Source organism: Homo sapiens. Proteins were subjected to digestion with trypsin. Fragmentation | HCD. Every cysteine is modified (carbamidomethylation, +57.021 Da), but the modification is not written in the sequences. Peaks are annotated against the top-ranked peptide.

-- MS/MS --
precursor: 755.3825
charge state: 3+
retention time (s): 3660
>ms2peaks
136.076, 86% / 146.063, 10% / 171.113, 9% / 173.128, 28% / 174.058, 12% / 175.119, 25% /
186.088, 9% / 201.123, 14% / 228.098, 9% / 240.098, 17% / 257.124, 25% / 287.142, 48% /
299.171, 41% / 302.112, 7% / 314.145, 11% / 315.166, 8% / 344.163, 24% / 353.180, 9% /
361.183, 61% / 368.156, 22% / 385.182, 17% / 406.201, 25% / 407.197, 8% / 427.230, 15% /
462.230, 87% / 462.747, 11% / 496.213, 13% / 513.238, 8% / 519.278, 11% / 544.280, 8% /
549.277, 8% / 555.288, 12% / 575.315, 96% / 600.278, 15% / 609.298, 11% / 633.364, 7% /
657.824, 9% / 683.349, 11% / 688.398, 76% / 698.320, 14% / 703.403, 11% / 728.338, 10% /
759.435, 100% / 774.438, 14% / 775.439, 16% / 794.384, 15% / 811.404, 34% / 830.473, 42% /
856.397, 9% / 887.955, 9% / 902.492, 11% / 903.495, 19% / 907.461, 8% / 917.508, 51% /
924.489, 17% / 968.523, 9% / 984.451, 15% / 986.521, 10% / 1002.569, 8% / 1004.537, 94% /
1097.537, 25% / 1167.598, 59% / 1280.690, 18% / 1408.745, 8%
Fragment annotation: 175.12: y1 +R, 361.18: y3 +GE, 462.23: y4 +T, 575.32: y5 +L, 688.40: y6 +L, 759.44: y7 +A, 830.47: y8 +A, 917.51: y9 +S, 1004.54: y10 +S, 1167.60: y11 +Y, 1280.69: y12 +L, 1408.75: y13 +Q, 174.06: b1 +(ac)-M, 287.14: b2 +L, 344.16: b3 +G, 600.28: b5 +QQ, 728.34: b6 +Q, 856.40: b7 +Q, 984.45: b8 +Q, 1097.54: b9 +L, 986.52: y10-18, 887.96: y16-18^2+, 146.06: a1, 171.11: int(LG), 186.09: int(GQ), 257.12: int(QQ), 299.17: int(LGQ), 314.15: int(GQQ), 385.18: int(QQQ), 427.23: int(LGQQ), 513.24: int(QQQQ), 136.08: Imm-Y
What it could be:
* (ac)-MLGQQQQQLYSSAALLTGER (very strong, 99%)
Calculated mass: 2263.1267 Da
Precursor mass error: -0.4 ppm
Taxon: Homo sapiens
Observed mass: 2263.126 Da